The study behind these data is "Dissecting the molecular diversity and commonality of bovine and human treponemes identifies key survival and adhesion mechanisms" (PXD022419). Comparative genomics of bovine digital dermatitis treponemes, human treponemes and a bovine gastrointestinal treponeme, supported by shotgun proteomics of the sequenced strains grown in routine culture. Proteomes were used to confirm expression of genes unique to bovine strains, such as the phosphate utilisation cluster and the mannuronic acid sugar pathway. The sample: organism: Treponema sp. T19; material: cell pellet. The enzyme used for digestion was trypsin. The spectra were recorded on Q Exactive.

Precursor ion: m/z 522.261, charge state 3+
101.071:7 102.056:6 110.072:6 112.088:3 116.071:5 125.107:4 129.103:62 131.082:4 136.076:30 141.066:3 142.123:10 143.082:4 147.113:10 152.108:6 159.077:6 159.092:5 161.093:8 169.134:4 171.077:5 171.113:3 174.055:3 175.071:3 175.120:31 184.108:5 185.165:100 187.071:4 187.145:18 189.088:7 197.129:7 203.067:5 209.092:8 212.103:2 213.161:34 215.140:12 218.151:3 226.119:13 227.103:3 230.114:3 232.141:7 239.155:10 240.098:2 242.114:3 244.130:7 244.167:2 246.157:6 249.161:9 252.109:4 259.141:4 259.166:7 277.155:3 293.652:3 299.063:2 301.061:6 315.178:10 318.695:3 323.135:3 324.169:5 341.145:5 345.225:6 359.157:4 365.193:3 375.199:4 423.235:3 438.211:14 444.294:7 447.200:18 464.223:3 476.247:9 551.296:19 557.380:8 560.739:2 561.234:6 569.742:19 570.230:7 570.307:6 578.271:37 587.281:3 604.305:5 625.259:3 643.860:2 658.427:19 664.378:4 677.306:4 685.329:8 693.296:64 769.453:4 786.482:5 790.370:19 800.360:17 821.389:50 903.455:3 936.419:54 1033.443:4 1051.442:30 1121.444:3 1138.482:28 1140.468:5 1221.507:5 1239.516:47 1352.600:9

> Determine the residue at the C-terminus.
Arginine [R].

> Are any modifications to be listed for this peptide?
Yes. Mods: dioxidation on W11.

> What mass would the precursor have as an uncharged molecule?
Computed: 1563.761 Da. Method: (m/z − 1.00728) × 3.

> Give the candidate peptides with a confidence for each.
LVLTSDDKDNW(diox)AR
ID confidence: probable, 90%

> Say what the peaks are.
- 112.088: imm(R-NH3)
- 159.092: imm(W)
- 161.093: internal-TS-CO
- 171.077: internal-TS-H2O
- 175.071: internal-SD-CO
- 175.120: y1
- 185.165: a2
- 187.145: internal-LT-CO
- 189.088: internal-TS
- 197.129: internal-LT-H2O
- 203.067: internal-SD
- 213.161: b2
- 215.140: internal-LT
- 244.130: internal-DK
- 246.157: y2
- 359.157: internal-DDK
- 447.200: y3-NH3
- 464.223: y3
- 560.739: y9-H2O^2+
- 561.234: y4-NH3
- 569.742: y9^2+
- 578.271: y4
- 693.296: y5
- 821.389: y6
- 936.419: y7
- 1033.443: y8-H2O
- 1051.442: y8
- 1121.444: y9-NH3
- 1138.482: y9
- 1221.507: y10-H2O
- 1239.516: y10
- 1352.600: y11